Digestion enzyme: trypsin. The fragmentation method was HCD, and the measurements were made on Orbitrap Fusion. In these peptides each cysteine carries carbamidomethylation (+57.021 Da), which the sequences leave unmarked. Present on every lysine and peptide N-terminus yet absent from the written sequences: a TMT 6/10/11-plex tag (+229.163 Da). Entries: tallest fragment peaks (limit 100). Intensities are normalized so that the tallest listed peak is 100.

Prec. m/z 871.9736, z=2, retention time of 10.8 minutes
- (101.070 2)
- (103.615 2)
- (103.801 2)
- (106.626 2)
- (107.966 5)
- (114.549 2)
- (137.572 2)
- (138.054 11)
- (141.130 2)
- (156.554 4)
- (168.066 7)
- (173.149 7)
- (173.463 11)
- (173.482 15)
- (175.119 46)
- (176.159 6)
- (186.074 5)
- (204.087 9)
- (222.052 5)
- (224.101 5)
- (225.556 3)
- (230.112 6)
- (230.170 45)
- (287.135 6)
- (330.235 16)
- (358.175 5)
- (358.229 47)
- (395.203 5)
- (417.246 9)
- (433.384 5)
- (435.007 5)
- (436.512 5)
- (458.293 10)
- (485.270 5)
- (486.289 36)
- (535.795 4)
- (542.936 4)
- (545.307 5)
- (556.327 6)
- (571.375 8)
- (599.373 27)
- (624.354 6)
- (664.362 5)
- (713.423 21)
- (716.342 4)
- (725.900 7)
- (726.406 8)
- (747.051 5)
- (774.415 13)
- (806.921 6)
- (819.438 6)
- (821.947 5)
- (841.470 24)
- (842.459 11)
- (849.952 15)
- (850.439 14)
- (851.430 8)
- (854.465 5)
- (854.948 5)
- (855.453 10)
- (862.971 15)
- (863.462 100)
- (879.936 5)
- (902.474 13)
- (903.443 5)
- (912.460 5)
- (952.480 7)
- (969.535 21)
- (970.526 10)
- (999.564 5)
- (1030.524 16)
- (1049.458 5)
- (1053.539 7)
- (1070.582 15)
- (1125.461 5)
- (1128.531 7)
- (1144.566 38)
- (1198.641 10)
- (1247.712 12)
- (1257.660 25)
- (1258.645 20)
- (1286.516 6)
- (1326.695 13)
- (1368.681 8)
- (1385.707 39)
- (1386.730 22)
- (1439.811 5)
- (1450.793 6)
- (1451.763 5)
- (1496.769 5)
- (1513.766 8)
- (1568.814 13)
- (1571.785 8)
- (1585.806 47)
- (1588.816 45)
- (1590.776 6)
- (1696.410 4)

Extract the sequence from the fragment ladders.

The precursor at m/z 871.9736 with charge 2+ has a neutral mass of 1741.933 Da.

y series from the C-terminal end, starting value H2O + H+ (19.018):
y1 175.119: +156.101 = R
y3 417.246: +242.127 = a gap consistent with E + L/I
y4 545.307: +128.061 = Q
y6 774.415: +229.108 = a gap consistent with Q + T
y7 902.474: +128.059 = Q
y8 1030.524: +128.050 = Q
y9 1144.566: +114.042 = N
y10 1257.660: +113.094 = L/I
y11 1385.707: +128.047 = Q
Delta mass, final y ion to intact peptide (MH+): 357.23 = Q with the terminal +229.16

Stepping through the b ions from the N-terminus, beginning from a proton (1.007):
b1 358.229: +357.222 = Q with the terminal +229.16
b2 486.289: +128.060 = Q
b3 599.373: +113.084 = L/I
b4 713.423: +114.050 = N
b5 841.470: +128.047 = Q
b6 969.535: +128.065 = Q
b7 1070.582: +101.047 = T
b8 1198.641: +128.059 = Q
b9 1326.695: +128.054 = Q
b11 1568.814: +242.119 = a gap consistent with E + L/I, or N + Q
The whole peptide (MH+ - H2O) lies 156.12 above the last b ion, matching R

The steps fix QQLNQQTQQ[gap 242.119]R, where a mass stands for residues that they leave open. Any L could be I.

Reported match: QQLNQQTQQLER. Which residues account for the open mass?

The gap of 242.119 is LE, calculated 242.127.
Its calculated mass is 1741.927 Da, and the precursor gives 1741.933.

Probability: 0.99
Fragment assignments: precursor-NH3++ at 863.462 | b1+ at 358.229 | y1+ at 175.119 | tag ion at 230.170 | y11+ at 1385.707 | y9+ at 1144.566 | b2+ at 486.289 | b3+ at 599.373 | y10+ at 1257.660 | b5+ at 841.470 | b4+ at 713.423 | b6+ at 969.535 | a1+ at 330.235 | y8+ at 1030.524 | precursor-H2O++ at 862.971 | b7+ at 1070.582 | y7+ at 902.474 | y6+ at 774.415 | b9+ at 1326.695 | b11+ at 1568.814 | a2+ at 458.293 | b8+ at 1198.641 | y3+ at 417.246 | y11-NH3+ at 1368.681 | a3+ at 571.375 | b7-NH3+ at 1053.539 | int. QT at 230.112 | y2-NH3+ at 287.135 | int. QQT at 358.175 | y4+ at 545.307 | immonium Q at 101.070